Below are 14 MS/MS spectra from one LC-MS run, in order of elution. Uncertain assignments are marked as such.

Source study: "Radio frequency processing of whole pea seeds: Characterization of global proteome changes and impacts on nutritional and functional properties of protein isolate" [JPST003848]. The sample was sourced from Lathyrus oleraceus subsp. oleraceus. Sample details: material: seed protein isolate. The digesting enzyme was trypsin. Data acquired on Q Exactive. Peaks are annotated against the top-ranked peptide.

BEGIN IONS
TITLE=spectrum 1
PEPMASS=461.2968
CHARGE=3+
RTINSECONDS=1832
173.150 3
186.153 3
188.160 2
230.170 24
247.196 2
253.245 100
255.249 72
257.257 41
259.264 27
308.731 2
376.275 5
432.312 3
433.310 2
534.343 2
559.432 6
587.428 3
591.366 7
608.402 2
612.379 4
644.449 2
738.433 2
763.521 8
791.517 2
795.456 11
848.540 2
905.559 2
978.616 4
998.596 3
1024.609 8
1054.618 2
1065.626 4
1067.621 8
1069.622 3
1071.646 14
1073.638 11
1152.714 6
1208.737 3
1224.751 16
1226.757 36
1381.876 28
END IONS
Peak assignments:
230.17 → whole tag
376.28 → y1
534.34 → y3
559.43 → a1
587.43 → b1
591.37 → y4
763.52 → a3
791.52 → b3
795.46 → y6
848.54 → b4
905.56 → b5
1381.88 → prec
Top hit: (tmt)-K(tmt)FGGGTK(tmt)
Confidence: leaning, 80%
Close rivals: (tmt)-K(tmt)GFGGTK(tmt), doubtful, 5%
Precursor neutral mass: 1380.869 Da

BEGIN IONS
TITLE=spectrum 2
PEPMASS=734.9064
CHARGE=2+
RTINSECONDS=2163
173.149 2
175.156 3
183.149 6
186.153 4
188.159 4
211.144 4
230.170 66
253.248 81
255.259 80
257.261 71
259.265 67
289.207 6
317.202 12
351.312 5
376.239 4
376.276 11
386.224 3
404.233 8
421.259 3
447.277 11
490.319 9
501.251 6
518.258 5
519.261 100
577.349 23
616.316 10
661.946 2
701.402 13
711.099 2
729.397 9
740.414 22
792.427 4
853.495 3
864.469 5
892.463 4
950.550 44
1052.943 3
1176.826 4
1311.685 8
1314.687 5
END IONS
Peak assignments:
230.17 → whole tag
289.21 → a1
317.20 → b1
376.24 → a2
376.28 → y1
386.22 → b2-18
404.23 → b2
490.32 → y2
501.25 → b3-18
519.26 → b3
577.35 → y3
616.32 → b4
701.40 → a5
729.40 → b5
740.41 → y4
853.50 → y5
864.47 → a6
892.46 → b6
950.55 → y6
Top hit: (tmt)-SSDPIYSNK(tmt)
Confidence: confident, 99%
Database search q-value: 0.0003
Precursor neutral mass: 1467.798 Da

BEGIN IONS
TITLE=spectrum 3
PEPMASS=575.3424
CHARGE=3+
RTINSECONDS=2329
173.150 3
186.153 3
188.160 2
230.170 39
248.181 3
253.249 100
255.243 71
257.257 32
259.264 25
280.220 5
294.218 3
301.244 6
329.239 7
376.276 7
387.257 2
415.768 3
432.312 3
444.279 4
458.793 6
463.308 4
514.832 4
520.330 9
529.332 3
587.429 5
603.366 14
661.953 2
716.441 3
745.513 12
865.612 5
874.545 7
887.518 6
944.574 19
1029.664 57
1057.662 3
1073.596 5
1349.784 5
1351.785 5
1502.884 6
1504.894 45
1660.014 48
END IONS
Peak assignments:
230.17 → whole tag
294.22 → b1(2+)
376.28 → y1
387.26 → b2(2+)
415.77 → b3(2+)
444.28 → b4(2+)
463.31 → y2
520.33 → y3
529.33 → b6(2+)
587.43 → b1
603.37 → y4-64
745.51 → a2
887.52 → y8-64
944.57 → b5
1029.66 → a6
1057.66 → b6
1073.60 → y9-64
Top hit: (tmt)-K(tmt)WGGGIM(ox)GSK(tmt)
Confidence: fairly confident, 90%
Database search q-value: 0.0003
Precursor neutral mass: 1723.005 Da

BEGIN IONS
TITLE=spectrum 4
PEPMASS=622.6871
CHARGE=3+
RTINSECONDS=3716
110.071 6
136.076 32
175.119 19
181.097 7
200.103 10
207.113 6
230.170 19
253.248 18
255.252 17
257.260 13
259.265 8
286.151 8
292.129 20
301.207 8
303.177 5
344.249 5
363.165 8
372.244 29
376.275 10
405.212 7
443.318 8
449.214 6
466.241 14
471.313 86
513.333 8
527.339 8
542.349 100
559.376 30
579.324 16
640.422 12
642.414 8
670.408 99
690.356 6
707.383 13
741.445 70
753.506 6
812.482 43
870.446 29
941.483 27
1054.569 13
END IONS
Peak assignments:
136.08 → imm Y
175.12 → y1
200.10 → int AQ
230.17 → whole tag
286.15 → y2-17
292.13 → int YQ
301.21 → b1
303.18 → y2
344.25 → a2
363.17 → int AYQ
372.24 → b2
405.21 → int YQL
443.32 → a3
449.21 → y3-17
466.24 → y3
471.31 → b3
542.35 → b4
579.32 → y4
642.41 → a5
670.41 → b5
690.36 → y5-17
707.38 → y5
741.45 → b6
812.48 → b7
870.45 → y6
941.48 → y7
1054.57 → y8
Top hit: (tmt)-AAVAQAALAYQLYQR
Confidence: confident, 99%
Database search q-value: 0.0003
Organism: Pisum sativum
Precursor neutral mass: 1865.039 Da

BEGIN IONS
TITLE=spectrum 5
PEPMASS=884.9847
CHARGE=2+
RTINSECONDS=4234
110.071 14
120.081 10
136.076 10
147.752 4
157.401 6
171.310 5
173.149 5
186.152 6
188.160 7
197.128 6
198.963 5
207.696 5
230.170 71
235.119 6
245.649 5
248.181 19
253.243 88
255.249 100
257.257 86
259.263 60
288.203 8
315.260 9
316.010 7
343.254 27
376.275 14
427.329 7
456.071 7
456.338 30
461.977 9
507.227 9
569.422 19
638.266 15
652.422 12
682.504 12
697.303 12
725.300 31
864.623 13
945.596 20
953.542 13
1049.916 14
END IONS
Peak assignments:
136.08 → imm Y
230.17 → whole tag
376.28 → y1
507.23 → b3
638.27 → b4
652.42 → y3
697.30 → a5
725.30 → b5
945.60 → y6
Top hit: [+229.1629]-AC[+45.9877]GMSVPPVIYK[+229.1629]
Confidence: fairly confident, 90%
Organism: Pisum sativum
Precursor neutral mass: 1767.955 Da

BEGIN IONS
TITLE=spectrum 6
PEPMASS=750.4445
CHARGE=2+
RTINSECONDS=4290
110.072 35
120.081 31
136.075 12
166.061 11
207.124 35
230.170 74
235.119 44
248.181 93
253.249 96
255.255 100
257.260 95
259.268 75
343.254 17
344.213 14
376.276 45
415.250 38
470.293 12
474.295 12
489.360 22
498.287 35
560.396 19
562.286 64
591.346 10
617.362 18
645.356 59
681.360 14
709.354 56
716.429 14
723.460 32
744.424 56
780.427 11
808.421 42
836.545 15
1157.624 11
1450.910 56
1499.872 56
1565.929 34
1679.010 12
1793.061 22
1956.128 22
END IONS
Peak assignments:
120.08 → imm F
230.17 → whole tag
343.25 → b1
376.28 → y1
474.30 → b2
489.36 → y2
1157.62 → y8
1499.87 → prec
Top hit: (tmt)-IMFAMTSIK(tmt)
Confidence: fairly confident, 90%
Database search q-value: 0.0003
Precursor neutral mass: 1498.874 Da

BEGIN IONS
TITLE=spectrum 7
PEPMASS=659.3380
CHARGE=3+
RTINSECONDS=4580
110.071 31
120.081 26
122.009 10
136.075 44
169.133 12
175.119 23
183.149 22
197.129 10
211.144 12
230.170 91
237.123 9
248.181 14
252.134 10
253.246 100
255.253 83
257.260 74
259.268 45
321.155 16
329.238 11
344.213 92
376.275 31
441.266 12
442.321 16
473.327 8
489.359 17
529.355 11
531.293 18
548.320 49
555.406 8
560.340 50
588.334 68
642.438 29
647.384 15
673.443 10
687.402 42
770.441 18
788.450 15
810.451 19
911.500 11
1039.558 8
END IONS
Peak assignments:
120.08 → imm F
136.08 → imm Y
169.13 → int VP-28
175.12 → y1
183.15 → int PI-28
197.13 → int VP
211.14 → int PI
230.17 → whole tag
321.16 → y2-17
344.21 → b1
441.27 → b2
531.29 → y4-17
548.32 → y4
560.34 → a3
588.33 → b3
647.38 → y5
687.40 → b4
770.44 → b5-18
788.45 → b5
810.45 → y6
911.50 → y7
1039.56 → y9
Top hit: [+229.1629]-NPFVTC[+45.9877]GATYVPIYR
Confidence: fairly confident, 90%
Precursor neutral mass: 1974.992 Da

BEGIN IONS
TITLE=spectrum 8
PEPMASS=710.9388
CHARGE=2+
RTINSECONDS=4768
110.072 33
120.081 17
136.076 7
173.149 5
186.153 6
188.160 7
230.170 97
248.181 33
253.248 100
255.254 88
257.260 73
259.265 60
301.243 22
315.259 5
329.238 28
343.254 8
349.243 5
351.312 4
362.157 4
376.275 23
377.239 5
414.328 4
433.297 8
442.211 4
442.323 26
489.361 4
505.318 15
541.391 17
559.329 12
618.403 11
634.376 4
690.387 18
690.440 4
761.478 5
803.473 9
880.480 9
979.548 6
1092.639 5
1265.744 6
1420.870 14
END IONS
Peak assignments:
230.17 → whole tag
301.24 → a1
329.24 → b1
362.16 → int LVC[+45.9877]
376.28 → y1
414.33 → a2
442.32 → b2
505.32 → y2
541.39 → b3
618.40 → y3
690.39 → b4
803.47 → b5
880.48 → y5
979.55 → y6
1092.64 → y7
1420.87 → prec
Top hit: [+229.1629]-VLVC[+45.9877]LIEK[+229.1629]
Confidence: fairly confident, 90%
Organism: Pisum sativum
Precursor neutral mass: 1419.863 Da

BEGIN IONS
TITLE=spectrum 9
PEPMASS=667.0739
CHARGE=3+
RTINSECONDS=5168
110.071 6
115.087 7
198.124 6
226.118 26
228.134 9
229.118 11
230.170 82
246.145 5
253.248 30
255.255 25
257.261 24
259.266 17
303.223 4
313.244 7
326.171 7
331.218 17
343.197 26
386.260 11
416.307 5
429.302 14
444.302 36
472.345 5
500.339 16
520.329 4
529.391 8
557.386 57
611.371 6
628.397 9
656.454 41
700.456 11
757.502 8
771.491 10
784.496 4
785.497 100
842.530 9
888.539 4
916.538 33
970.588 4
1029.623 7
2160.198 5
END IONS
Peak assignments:
198.12 → int PQ-28
226.12 → int PQ
228.13 → y2-18
229.12 → y2-17
230.17 → whole tag
246.15 → y2
303.22 → a1
326.17 → y3-17
331.22 → b1
343.20 → y3
416.31 → a2
429.30 → int AK(tmt)
444.30 → b2
500.34 → int AAK(tmt)
529.39 → a3
557.39 → b3
628.40 → int QAAK(tmt)
656.45 → b4
700.46 → y4
757.50 → a5
771.49 → y5
785.50 → b5
842.53 → y6
888.54 → a6
916.54 → b6
970.59 → y7
1029.62 → b7
Top hit: (tmt)-TLIVEMLQAAK(tmt)PQV
Confidence: confident, 99%
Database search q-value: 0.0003
Precursor neutral mass: 1998.200 Da

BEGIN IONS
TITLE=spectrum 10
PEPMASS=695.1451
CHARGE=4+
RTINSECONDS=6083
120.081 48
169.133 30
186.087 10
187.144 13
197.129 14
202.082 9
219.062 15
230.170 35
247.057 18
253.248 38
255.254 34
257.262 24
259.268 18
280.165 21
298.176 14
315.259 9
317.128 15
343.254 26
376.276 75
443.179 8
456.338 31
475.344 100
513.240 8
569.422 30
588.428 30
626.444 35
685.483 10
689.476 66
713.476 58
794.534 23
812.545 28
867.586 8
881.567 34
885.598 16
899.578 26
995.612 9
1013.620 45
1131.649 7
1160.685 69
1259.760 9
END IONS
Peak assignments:
120.08 → imm F
169.13 → int PV-28
186.09 → int AN
197.13 → int PV
202.08 → int SN
219.06 → int PC[+45.9877]-28
230.17 → whole tag
247.06 → int PC[+45.9877]
280.17 → int PVT-18
298.18 → int PVT
315.26 → a1
317.13 → int MAN
343.25 → b1
376.28 → y1
443.18 → int PC[+45.9877]PV
456.34 → b2
475.34 → y2
569.42 → b3
588.43 → y3
626.44 → b4
685.48 → a5
689.48 → y4
713.48 → b5
794.53 → b6-18
812.55 → b6
867.59 → y6-18
881.57 → b7-18
885.60 → y6
899.58 → b7
995.61 → b8-18
1013.62 → b8
1131.65 → y8
1160.69 → b9
1259.76 → b10
Top hit: [+229.1629]-ILLGSVSNFVMANAPC[+45.9877]PVTIVK[+229.1629]
Confidence: fairly confident, 90%
Organism: Pisum sativum
Precursor neutral mass: 2776.551 Da

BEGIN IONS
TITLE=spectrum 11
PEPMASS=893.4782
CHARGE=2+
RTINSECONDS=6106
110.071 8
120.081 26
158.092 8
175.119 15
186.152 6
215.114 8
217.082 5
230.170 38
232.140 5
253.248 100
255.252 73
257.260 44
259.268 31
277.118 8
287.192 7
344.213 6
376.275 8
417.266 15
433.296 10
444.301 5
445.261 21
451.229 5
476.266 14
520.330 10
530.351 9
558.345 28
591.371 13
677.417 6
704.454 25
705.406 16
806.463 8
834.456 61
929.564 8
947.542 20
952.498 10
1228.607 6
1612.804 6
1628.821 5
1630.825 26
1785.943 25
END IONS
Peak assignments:
120.08 → imm F
158.09 → y1-17
175.12 → y1
215.11 → y2-17
230.17 → whole tag
232.14 → y2
287.19 → b1
344.21 → b2
417.27 → a3
445.26 → b3
476.27 → y4
530.35 → a4
558.35 → b4
806.46 → a6
834.46 → b6
947.54 → b7
952.50 → y8
1228.61 → y10
1785.94 → prec
Top hit: (tmt)-GGTLFEIFSELMGR
Confidence: confident, 99%
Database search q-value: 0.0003
Organism: Pisum sativum
Precursor neutral mass: 1784.942 Da

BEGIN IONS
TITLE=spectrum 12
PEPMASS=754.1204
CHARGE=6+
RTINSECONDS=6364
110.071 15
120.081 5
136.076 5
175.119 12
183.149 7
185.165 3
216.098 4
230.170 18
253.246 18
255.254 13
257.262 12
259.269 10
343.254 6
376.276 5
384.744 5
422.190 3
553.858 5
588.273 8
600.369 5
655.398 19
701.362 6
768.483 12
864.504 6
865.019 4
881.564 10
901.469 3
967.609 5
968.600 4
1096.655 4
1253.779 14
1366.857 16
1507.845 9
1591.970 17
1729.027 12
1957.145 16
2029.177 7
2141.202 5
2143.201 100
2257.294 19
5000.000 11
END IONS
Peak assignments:
110.07 → imm H
120.08 → imm F
175.12 → y1
230.17 → whole tag
553.86 → b6(2+)
588.27 → y5
600.37 → int NGK(tmt)A
701.36 → y6
865.02 → b11(2+)
901.47 → y8
1253.78 → b7
1366.86 → b8
1591.97 → b10
1729.03 → b11
1957.15 → b13
2143.20 → b15
Top hit: (tmt)-AK(tmt)PHTIFLPQHIDADLILVVLNGK(tmt)AILTVLSPNDR
Confidence: fairly confident, 90%
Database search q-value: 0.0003
Precursor neutral mass: 4518.679 Da

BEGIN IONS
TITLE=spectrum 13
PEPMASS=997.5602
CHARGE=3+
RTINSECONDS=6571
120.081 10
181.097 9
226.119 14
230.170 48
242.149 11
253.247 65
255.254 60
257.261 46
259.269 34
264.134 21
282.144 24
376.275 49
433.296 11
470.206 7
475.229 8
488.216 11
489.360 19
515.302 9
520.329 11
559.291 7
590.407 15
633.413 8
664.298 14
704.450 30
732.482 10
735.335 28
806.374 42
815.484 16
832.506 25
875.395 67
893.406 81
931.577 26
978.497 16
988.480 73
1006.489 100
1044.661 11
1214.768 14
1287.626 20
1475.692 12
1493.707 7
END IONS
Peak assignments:
230.17 → whole tag
242.15 → int IAG
376.28 → y1
488.22 → int PTTMG
489.36 → y2
515.30 → b3
590.41 → y3
664.30 → b4
704.45 → y4
735.34 → b5
806.37 → b6
815.48 → y5-17
832.51 → y5
875.40 → b7-18
893.41 → b7
931.58 → y6
978.50 → a8
988.48 → b8-18
1006.49 → b8
1044.66 → y7
1214.77 → y9
1287.63 → b11-18
1475.69 → b13-18
1493.71 → b13
Top hit: [+229.1629]-EGVC[+45.9877]AASLPTTMGVIAGLLVQNTLK[+229.1629]
Confidence: fairly confident, 90%
Organism: Pisum sativum
Precursor neutral mass: 2989.659 Da

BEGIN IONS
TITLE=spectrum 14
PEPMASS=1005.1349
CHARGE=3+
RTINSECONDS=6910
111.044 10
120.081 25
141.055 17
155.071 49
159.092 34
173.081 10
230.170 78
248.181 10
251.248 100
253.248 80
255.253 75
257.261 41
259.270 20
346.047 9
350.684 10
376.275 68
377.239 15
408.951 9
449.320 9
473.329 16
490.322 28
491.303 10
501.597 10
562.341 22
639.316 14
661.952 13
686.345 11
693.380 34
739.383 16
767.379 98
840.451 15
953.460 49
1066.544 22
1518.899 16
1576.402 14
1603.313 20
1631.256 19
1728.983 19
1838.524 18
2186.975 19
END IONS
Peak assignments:
120.08 → imm F
159.09 → imm W
230.17 → whole tag
376.28 → y1
377.24 → b1
490.32 → b2
491.30 → y2
562.34 → y3
639.32 → b3
693.38 → y4
739.38 → a4
767.38 → b4
840.45 → y5
953.46 → b5
1066.54 → b6
Top hit: [+229.1629]-FLC[+45.9877]QWLLDNC[+45.9877]LEDMQFMADK[+229.1629]
Confidence: fairly confident, 90%
Organism: Pisum sativum
Precursor neutral mass: 3012.383 Da